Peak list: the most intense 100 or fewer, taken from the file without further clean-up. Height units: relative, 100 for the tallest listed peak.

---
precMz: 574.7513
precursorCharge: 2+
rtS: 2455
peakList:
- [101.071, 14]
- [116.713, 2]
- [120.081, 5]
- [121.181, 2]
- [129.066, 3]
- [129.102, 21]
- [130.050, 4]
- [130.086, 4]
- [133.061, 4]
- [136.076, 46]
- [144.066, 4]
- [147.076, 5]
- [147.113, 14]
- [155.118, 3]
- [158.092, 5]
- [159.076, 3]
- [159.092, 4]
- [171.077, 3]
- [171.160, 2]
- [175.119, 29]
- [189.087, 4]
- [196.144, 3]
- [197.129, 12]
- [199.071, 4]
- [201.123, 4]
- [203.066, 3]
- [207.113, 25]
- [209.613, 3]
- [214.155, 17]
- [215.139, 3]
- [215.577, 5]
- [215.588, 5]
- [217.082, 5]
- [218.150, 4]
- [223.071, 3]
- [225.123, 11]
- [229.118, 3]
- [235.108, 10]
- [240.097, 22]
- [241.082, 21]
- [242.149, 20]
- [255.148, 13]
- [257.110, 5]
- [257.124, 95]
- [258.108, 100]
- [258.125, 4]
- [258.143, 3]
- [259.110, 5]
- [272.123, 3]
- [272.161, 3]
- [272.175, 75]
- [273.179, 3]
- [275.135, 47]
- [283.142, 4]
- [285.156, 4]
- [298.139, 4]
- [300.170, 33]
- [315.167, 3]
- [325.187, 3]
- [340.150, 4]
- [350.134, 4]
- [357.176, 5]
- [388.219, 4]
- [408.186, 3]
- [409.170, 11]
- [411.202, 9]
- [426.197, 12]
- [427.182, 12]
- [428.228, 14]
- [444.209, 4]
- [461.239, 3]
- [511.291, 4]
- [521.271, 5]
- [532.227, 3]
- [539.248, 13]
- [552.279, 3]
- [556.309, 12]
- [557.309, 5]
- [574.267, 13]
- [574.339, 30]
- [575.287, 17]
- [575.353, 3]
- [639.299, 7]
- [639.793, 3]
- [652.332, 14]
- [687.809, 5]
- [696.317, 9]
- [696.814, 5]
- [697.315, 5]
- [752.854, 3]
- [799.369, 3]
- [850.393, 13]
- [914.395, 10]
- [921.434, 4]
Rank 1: YADM(ox)LAM(diox)SAK [75%]; another sequence or form [25%]
Ion assignments:
Y immonium: 136.076
a2: 207.113
y1-H2O: 129.102
y6: 652.332
y1: 147.113
y8-CH4SO: 850.393
y5: 539.248
y8: 914.395
b2: 235.108
y2-NH3: 201.123
y1-NH3: 130.086
b3: 350.134
y9-CH4SO: 921.434
y2: 218.150
y7: 799.369

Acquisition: Enzyme: trypsin. MS used: Q Exactive HF.